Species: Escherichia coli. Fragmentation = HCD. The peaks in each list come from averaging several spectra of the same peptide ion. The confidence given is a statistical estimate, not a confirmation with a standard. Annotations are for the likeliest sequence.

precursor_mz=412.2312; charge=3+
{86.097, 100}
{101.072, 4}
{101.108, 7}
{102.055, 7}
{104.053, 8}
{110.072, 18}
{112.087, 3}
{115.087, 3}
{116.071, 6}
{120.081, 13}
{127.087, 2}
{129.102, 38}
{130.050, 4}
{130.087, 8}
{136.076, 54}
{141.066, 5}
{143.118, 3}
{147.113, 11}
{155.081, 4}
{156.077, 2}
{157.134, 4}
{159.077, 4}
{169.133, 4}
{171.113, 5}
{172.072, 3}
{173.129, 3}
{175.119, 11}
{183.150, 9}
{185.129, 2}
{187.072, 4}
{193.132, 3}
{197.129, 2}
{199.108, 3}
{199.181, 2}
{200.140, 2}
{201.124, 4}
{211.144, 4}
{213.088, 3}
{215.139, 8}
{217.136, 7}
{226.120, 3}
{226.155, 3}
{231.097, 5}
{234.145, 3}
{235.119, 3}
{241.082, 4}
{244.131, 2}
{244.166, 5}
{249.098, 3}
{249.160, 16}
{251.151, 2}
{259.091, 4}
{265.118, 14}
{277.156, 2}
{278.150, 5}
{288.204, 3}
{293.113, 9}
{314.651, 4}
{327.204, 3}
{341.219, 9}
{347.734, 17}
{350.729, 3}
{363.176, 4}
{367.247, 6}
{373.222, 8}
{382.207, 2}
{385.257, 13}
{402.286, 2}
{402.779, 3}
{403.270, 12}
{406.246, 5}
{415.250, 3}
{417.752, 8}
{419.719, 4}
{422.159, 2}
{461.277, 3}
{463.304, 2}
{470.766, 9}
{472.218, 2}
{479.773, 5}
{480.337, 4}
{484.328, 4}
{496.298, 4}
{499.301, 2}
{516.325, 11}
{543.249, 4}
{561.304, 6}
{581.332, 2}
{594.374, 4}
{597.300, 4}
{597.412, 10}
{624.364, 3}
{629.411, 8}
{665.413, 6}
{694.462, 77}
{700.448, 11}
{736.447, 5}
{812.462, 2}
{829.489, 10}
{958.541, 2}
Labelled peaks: y(1) +K = 147.113; y(3) +RV = 402.286; y(4) +N = 516.325; y(5) +L = 629.411; y(6) +A = 700.448; y(6) 2+ = 350.729; y(7) +E = 829.489; y(7) 2+ = 415.250; y(8) +E = 958.541; y(8) 2+ = 479.773; y(9) 2+ +Y = 561.304; b(2) +LY = 277.156; y(1)-H2O = 129.102; y(1)-NH3 = 130.087; y(3)-NH3 = 385.257; y(3)-NH3 2+ = 193.132; y(4)-NH3 = 499.301; y(7)-NH3 = 812.462; y(7)-H2O 2+ = 406.246; y(8)-H2O 2+ = 470.766; a(2) = 249.160; int YEE = 422.159; Imm-L/I = 86.097; Imm-K = 101.108; Imm-E = 102.055; Imm-R-NH3 = 112.087; Imm-Y = 136.076
Proposed sequence: LYEEALNRVK - 99%
PTMs: none
Molecular formula: C55H91N15O17
Residues whose order the peaks leave open: R8-V9